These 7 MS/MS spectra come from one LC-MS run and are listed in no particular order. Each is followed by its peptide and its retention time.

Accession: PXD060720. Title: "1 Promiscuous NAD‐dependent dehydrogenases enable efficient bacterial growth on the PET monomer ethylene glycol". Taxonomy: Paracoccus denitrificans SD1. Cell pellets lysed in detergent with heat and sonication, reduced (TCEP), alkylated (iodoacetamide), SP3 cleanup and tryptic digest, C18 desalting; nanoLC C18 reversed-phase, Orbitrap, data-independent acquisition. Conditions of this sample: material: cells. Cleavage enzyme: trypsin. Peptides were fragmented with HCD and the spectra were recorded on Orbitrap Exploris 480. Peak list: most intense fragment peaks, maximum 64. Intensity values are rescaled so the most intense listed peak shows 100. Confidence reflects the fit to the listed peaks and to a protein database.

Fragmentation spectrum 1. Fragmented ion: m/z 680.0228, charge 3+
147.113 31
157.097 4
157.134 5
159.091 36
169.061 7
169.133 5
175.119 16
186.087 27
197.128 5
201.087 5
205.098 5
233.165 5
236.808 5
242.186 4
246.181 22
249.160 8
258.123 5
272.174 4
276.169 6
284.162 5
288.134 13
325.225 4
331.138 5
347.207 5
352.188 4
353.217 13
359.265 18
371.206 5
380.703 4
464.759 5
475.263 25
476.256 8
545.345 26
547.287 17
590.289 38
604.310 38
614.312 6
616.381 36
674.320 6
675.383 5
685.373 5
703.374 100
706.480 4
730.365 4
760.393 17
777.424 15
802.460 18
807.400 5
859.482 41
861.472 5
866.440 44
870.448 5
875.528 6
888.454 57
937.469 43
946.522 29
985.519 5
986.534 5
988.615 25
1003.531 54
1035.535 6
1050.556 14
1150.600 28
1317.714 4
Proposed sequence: KFAEAGVGQFGSGWAWLVK (prob. 0.99)
What each peak is:
147.113 31 y1
157.097 4 int(GV)
157.134 5 ?
159.091 36 imm. W
169.061 7 ?
169.133 5 ?
175.119 16 ?
186.087 27 int(GQ)
197.128 5 ?
201.087 5 int(AE)
205.098 5 int(FG)
233.165 5 ?
236.808 5 ?
242.186 4 ?
246.181 22 y2
249.160 8 ?
258.123 5 int(WA)
272.174 4 ?
276.169 6 b2
284.162 5 ?
288.134 13 ?
325.225 4 ?
331.138 5 int(SGW)
347.207 5 b3
352.188 4 b7 2+
353.217 13 ?
359.265 18 y3
371.206 5 int(AWL)
380.703 4 b8 2+
464.759 5 y8-H2O 2+
475.263 25 ?
476.256 8 b4
545.345 26 y4
547.287 17 b5
590.289 38 b12 2+
604.310 38 b6
614.312 6 ?
616.381 36 y5
674.320 6 ?
675.383 5 a7
685.373 5 b7-H2O
703.374 100 b7
706.480 4 ?
730.365 4 ?
760.393 17 b8
777.424 15 ?
802.460 18 y6
807.400 5 ?
859.482 41 y7
861.472 5 ?
866.440 44 ?
870.448 5 b9-H2O
875.528 6 ?
888.454 57 b9
937.469 43 b18-H2O 2+
946.522 29 y8
985.519 5 y9-H2O
986.534 5 ?
988.615 25 ?
1003.531 54 y9
1035.535 6 b10
1050.556 14 ?
1150.600 28 y10
1317.714 4 ?
Elution time: 93.2 minutes

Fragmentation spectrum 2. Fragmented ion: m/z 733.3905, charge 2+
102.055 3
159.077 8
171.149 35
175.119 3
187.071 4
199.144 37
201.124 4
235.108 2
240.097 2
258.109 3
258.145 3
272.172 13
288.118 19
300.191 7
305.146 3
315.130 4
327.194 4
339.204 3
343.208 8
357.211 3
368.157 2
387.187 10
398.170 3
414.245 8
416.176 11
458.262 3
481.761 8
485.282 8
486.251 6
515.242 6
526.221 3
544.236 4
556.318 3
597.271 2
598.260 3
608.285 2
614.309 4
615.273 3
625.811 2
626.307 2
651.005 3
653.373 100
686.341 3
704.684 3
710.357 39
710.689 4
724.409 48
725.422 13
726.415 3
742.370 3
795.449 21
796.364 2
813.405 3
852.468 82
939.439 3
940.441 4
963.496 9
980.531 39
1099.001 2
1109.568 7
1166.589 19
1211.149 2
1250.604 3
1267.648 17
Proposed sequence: VVTGEQGAAPAAAAPR (prob. 0.99)
What each peak is:
102.055 3 imm. E
159.077 8 int(TG)
171.149 35 a2
175.119 3 y1
187.071 4 int(GE)
199.144 37 b2
201.124 4 int(VT)
235.108 2 ?
240.097 2 int(EQ-H2O)
258.109 3 int(EQ)
258.145 3 int(VTG)
272.172 13 y2
288.118 19 int(TGE)
300.191 7 b3
305.146 3 ?
315.130 4 int(GEQ)
327.194 4 ?
339.204 3 b4-H2O
343.208 8 y3
357.211 3 b4
368.157 2 ?
387.187 10 int(VTGE)
398.170 3 ?
414.245 8 y4
416.176 11 int(TGEQ)
458.262 3 a5
481.761 8 ?
485.282 8 y5
486.251 6 b5
515.242 6 ?
526.221 3 ?
544.236 4 ?
556.318 3 y6
597.271 2 ?
598.260 3 ?
608.285 2 ?
614.309 4 b6
615.273 3 ?
625.811 2 y14-NH3 2+
626.307 2 y14-NH3 2+ isotope
651.005 3 ?
653.373 100 y7
686.341 3 ?
704.684 3 ?
710.357 39 ?
710.689 4 ?
724.409 48 y8
725.422 13 ?
726.415 3 ?
742.370 3 b8
795.449 21 y9
796.364 2 ?
813.405 3 b9
852.468 82 y10
939.439 3 ?
940.441 4 ?
963.496 9 b11-H2O
980.531 39 y11
1099.001 2 ?
1109.568 7 y12
1166.589 19 y13
1211.149 2 ?
1250.604 3 y14-NH3
1267.648 17 y14
Elution time: 19.9 minutes

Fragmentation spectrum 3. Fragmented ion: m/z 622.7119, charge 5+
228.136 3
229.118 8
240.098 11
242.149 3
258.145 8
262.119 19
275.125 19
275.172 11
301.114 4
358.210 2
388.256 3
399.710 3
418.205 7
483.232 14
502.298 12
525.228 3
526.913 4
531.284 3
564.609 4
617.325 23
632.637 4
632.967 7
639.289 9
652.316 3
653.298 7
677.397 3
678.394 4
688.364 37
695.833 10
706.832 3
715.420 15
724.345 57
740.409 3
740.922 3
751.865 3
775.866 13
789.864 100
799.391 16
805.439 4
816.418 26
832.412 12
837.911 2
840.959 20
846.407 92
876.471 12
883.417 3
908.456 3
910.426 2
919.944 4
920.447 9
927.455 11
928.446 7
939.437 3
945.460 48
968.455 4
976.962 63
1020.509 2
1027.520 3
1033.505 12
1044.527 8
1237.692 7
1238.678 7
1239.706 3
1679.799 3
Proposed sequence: HHHEVATAQHELGMIFGGLVEQADNIQK (prob. 0.99)
What each peak is:
228.136 3 int(NI)
229.118 8 int(EV)
240.098 11 ?
242.149 3 int(IQ)
258.145 8 y2-NH3
262.119 19 int(FGG)
275.125 19 b2
275.172 11 y2
301.114 4 int(ADN)
358.210 2 ?
388.256 3 y3
399.710 3 y7-H2O 2+
418.205 7 ?
483.232 14 b13 3+
502.298 12 y4
525.228 3 ?
526.913 4 b14 3+
531.284 3 ?
564.609 4 b15 3+
617.325 23 y5
632.637 4 b17 3+
632.967 7 b17 3+ isotope
639.289 9 b11 2+
652.316 3 ?
653.298 7 ?
677.397 3 ?
678.394 4 ?
688.364 37 y6
695.833 10 b12 2+
706.832 3 ?
715.420 15 ?
724.345 57 b13 2+
740.409 3 ?
740.922 3 ?
751.865 3 ?
775.866 13 ?
789.864 100 b14 2+
799.391 16 y7-NH3
805.439 4 ?
816.418 26 y7
832.412 12 ?
837.911 2 ?
840.959 20 ?
846.407 92 b15 2+
876.471 12 ?
883.417 3 b8
908.456 3 ?
910.426 2 ?
919.944 4 b16 2+
920.447 9 ?
927.455 11 y8-H2O
928.446 7 ?
939.437 3 ?
945.460 48 y8
968.455 4 b18-NH3 2+
976.962 63 b18 2+
1020.509 2 ?
1027.520 3 ?
1033.505 12 b19 2+
1044.527 8 y9
1237.692 7 ?
1238.678 7 ?
1239.706 3 ?
1679.799 3 ?
Elution time: 105.7 minutes

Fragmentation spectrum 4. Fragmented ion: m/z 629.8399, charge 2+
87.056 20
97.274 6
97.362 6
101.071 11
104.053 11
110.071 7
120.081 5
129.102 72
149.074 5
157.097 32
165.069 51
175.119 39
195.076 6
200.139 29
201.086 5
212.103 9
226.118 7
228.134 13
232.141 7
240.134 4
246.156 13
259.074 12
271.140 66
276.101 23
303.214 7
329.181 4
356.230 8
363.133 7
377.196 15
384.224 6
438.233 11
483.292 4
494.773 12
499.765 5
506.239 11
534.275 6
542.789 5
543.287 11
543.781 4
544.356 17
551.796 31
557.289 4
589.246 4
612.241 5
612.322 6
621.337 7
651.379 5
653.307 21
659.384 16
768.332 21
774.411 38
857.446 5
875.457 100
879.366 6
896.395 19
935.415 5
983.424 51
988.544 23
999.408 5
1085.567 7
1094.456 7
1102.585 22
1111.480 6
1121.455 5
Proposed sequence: GVNLTDDQLKR (prob. 0.99)
What each peak is:
87.056 20 imm. N
97.274 6 ?
97.362 6 ?
101.071 11 imm. Q
104.053 11 ?
110.071 7 ?
120.081 5 ?
129.102 72 a2
149.074 5 ?
157.097 32 b2
165.069 51 ?
175.119 39 y1
195.076 6 ?
200.139 29 int(NL-CO)
201.086 5 ?
212.103 9 ?
226.118 7 ?
228.134 13 int(NL)
232.141 7 ?
240.134 4 ?
246.156 13 ?
259.074 12 ?
271.140 66 b3
276.101 23 ?
303.214 7 y2
329.181 4 int(NLT)
356.230 8 a4
363.133 7 ?
377.196 15 ?
384.224 6 b4
438.233 11 y7 2+
483.292 4 ?
494.773 12 y8 2+
499.765 5 ?
506.239 11 ?
534.275 6 b10-NH3 2+
542.789 5 b10 2+
543.287 11 y9-NH3 2+
543.781 4 ?
544.356 17 y4
551.796 31 y9 2+
557.289 4 ?
589.246 4 ?
612.241 5 ?
612.322 6 ?
621.337 7 ?
651.379 5 ?
653.307 21 ?
659.384 16 y5
768.332 21 ?
774.411 38 y6
857.446 5 y7-H2O
875.457 100 y7
879.366 6 ?
896.395 19 ?
935.415 5 ?
983.424 51 ?
988.544 23 y8
999.408 5 ?
1085.567 7 y9-NH3
1094.456 7 ?
1102.585 22 y9
1111.480 6 ?
1121.455 5 ?
Another precursor seems to contribute: M(+15.99)QSQDFEMAR (2+), giving 246.156 = y2, 276.101 = b2, 363.133 = b3, 377.196 = y3, 506.239 = y4, 653.307 = y5, 768.332 = y6, 896.395 = y7, 983.424 = y8, 1111.480 = y9
Elution time: 26.5 minutes

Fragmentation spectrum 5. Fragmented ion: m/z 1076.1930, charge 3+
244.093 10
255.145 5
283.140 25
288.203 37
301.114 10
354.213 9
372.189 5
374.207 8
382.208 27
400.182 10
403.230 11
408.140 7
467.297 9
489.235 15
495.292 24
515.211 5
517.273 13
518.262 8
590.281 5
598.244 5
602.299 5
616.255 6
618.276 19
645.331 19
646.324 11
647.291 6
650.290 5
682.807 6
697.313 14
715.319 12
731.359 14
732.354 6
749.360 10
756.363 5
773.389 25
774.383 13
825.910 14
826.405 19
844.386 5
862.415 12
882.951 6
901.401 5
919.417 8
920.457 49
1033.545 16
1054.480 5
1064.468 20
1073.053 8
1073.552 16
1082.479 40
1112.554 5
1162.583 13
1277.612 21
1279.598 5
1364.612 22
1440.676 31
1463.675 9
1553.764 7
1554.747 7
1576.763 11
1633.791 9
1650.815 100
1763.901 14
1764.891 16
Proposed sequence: DQGVDTVFGYPGGAVLPIYDEIFQQNDIR (prob. 0.99)
What each peak is:
244.093 10 b2
255.145 5 ?
283.140 25 int(PGGA)
288.203 37 y2
301.114 10 b3
354.213 9 ?
372.189 5 a4
374.207 8 int(PIY)
382.208 27 int(PGGAV)
400.182 10 b4
403.230 11 y3
408.140 7 int(YDE)
467.297 9 ?
489.235 15 int(PIYD)
495.292 24 int(PGGAVL)
515.211 5 b5
517.273 13 y4
518.262 8 int(EIFQ)
590.281 5 ?
598.244 5 b6-H2O
602.299 5 ?
616.255 6 b6
618.276 19 int(PIYDE)
645.331 19 y5
646.324 11 ?
647.291 6 ?
650.290 5 ?
682.807 6 ?
697.313 14 b7-H2O
715.319 12 b7
731.359 14 int(PIYDEI)
732.354 6 ?
749.360 10 ?
756.363 5 y6-NH3
773.389 25 y6
774.383 13 ?
825.910 14 y13 2+
826.405 19 y13 2+ isotope
844.386 5 b8-H2O
862.415 12 ?
882.951 6 ?
901.401 5 b9-H2O
919.417 8 b9
920.457 49 y7
1033.545 16 y8
1054.480 5 a10
1064.468 20 b10-H2O
1073.053 8 y19 2+
1073.552 16 y19 2+ isotope
1082.479 40 b10
1112.554 5 ?
1162.583 13 y9
1277.612 21 y10
1279.598 5 ?
1364.612 22 b14
1440.676 31 y11
1463.675 9 b15
1553.764 7 y12
1554.747 7 ?
1576.763 11 b16
1633.791 9 y13-NH3
1650.815 100 y13
1763.901 14 y14
1764.891 16 y14 isotope
Elution time: 112.9 minutes

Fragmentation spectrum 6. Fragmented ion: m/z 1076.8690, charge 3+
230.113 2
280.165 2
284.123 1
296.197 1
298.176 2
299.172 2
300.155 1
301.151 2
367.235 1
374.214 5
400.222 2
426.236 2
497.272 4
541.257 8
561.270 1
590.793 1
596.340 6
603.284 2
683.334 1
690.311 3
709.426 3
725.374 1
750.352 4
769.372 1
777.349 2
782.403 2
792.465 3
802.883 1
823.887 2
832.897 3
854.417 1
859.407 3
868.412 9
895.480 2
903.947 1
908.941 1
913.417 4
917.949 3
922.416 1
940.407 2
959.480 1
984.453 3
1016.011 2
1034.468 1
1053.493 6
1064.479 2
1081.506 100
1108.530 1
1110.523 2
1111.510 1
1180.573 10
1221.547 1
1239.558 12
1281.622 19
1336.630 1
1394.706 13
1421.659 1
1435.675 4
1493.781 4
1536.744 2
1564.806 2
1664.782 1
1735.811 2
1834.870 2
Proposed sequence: MKETAESYLGEPVTQAVITVPAYFNDAQR (prob. 0.99)
What each peak is:
230.113 2 int(TQ)
280.165 2 int(PVT-H2O)
284.123 1 int(GEP)
296.197 1 ?
298.176 2 int(PVT)
299.172 2 int(QAV)
300.155 1 int(LGE)
301.151 2 int(TQA)
367.235 1 ?
374.214 5 y3
400.222 2 int(VTQA)
426.236 2 int(PVTQ)
497.272 4 int(PVTQA)
541.257 8 y9 2+
561.270 1 b5
590.793 1 y10 2+
596.340 6 int(PVTQAV)
603.284 2 y5
683.334 1 ?
690.311 3 b6
709.426 3 ?
725.374 1 ?
750.352 4 y6
769.372 1 ?
777.349 2 b7
782.403 2 ?
792.465 3 ?
802.883 1 ?
823.887 2 b15-H2O 2+
832.897 3 b15 2+
854.417 1 ?
859.407 3 b16-H2O 2+
868.412 9 b16 2+
895.480 2 ?
903.947 1 ?
908.941 1 b17-H2O 2+
913.417 4 y7
917.949 3 b17 2+
922.416 1 ?
940.407 2 b8
959.480 1 ?
984.453 3 y8
1016.011 2 b19-H2O 2+
1034.468 1 ?
1053.493 6 b9
1064.479 2 y9-NH3
1081.506 100 y9
1108.530 1 ?
1110.523 2 b10
1111.510 1 ?
1180.573 10 y10
1221.547 1 b11-H2O
1239.558 12 b11
1281.622 19 y11
1336.630 1 ?
1394.706 13 y12
1421.659 1 ?
1435.675 4 b13
1493.781 4 y13
1536.744 2 ?
1564.806 2 y14
1664.782 1 b15
1735.811 2 b16
1834.870 2 ?
Elution time: 90.9 minutes

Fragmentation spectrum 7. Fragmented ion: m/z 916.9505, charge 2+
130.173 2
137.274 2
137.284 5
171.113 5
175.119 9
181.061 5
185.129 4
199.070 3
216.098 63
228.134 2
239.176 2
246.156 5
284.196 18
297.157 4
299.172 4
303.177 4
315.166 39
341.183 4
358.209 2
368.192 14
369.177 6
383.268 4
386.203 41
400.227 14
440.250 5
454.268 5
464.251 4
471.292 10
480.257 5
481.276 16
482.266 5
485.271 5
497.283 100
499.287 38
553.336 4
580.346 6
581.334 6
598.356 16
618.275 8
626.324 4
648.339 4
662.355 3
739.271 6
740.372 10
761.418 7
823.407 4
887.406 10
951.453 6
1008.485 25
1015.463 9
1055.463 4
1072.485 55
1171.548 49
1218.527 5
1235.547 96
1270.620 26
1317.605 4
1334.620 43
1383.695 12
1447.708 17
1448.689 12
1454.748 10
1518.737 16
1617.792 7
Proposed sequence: SQVALVYGQM(+15.99)NEPPGAR (prob. 0.99)
What each peak is:
130.173 2 ?
137.274 2 ?
137.284 5 ?
171.113 5 int(VA)
175.119 9 y1
181.061 5 ?
185.129 4 int(AL)
199.070 3 b2-NH3
216.098 63 b2
228.134 2 int(QV)
239.176 2 ?
246.156 5 y2
284.196 18 int(VAL)
297.157 4 b3-H2O
299.172 4 int(QVA)
303.177 4 y3
315.166 39 b3
341.183 4 ?
358.209 2 a4
368.192 14 b4-H2O
369.177 6 b4-NH3
383.268 4 int(VALV)
386.203 41 b4
400.227 14 y4
440.250 5 ?
454.268 5 ?
464.251 4 ?
471.292 10 a5
480.257 5 y5-NH3
481.276 16 b5-H2O
482.266 5 b5-NH3
485.271 5 ?
497.283 100 y5
499.287 38 b5
553.336 4 ?
580.346 6 b6-H2O
581.334 6 b6-NH3
598.356 16 b6
618.275 8 y11 2+
626.324 4 y6
648.339 4 ?
662.355 3 ?
739.271 6 ?
740.372 10 y7
761.418 7 b7
823.407 4 y8-CH4SO
887.406 10 y8
951.453 6 ?
1008.485 25 y10-CH4SO
1015.463 9 y9
1055.463 4 y10-NH3
1072.485 55 y10
1171.548 49 y11-CH4SO
1218.527 5 y11-NH3
1235.547 96 y11
1270.620 26 y12-CH4SO
1317.605 4 ?
1334.620 43 y12
1383.695 12 y13-CH4SO
1447.708 17 y13
1448.689 12 ?
1454.748 10 y14-CH4SO
1518.737 16 y14
1617.792 7 y15
Elution time: 40.4 minutes